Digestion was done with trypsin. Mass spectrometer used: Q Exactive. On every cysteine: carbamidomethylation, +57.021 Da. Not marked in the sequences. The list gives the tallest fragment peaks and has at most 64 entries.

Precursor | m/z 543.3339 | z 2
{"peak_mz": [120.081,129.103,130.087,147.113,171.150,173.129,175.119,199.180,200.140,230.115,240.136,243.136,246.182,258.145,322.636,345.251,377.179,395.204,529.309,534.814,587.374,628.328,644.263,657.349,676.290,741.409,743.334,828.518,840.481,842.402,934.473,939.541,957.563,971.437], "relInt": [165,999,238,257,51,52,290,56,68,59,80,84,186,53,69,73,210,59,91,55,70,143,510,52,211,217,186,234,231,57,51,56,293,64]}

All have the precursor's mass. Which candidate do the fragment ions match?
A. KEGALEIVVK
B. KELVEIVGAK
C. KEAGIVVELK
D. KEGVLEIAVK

Candidate A: KEGALEIVVK.

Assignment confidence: 99%
What each peak is: 129.103 -> y1-H2O, 130.087 -> y1-NH3, 147.113 -> y1, 240.136 -> b2-H2O, 246.182 -> y2, 258.145 -> b2, 345.251 -> y3, 534.814 -> parent-NH3++, 587.374 -> y5, 628.328 -> b6, 741.409 -> b7, 828.518 -> y8, 840.481 -> b8, 939.541 -> b9, 957.563 -> y9